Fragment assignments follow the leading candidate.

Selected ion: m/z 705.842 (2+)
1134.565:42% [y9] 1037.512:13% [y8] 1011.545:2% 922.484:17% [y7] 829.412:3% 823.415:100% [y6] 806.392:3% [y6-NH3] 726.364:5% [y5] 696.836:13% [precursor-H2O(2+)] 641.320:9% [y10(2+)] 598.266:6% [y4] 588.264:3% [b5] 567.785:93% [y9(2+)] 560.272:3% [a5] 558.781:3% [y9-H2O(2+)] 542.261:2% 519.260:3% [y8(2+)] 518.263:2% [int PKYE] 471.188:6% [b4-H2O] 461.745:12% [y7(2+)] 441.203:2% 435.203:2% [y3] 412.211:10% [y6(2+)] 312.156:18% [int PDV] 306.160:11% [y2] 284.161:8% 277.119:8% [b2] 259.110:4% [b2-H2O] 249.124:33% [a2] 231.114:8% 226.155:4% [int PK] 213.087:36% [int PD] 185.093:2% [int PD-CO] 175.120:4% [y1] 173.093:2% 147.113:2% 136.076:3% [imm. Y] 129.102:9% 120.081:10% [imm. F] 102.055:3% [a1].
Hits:
1. EFPDVPKYEMR - very strong
Formula: C64H95N15O19S | Theoretical neutral mass: 1409.6649 Da | Share of listed intensity explained: 93% | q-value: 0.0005 | Protein match: Type-2 serine--tRNA ligase (serS, O30520) | Residues: 417-427 | Organism: Methanococcus maripaludis | Observed mass: 1409.669 Da | Peptide ends: one end was not made by the enzyme

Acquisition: The study's record names Nitratidesulfovibrio vulgaris str. Hildenborough and Methanococcus maripaludis S2. Experimental condition: treatment: monoculture; material: whole cells; medium: CCMA medium, anaerobic, 37 °C; time: stationary phase. Proteins were subjected to digestion with trypsin. Acquired on Orbitrap Exploris 480 with HCD.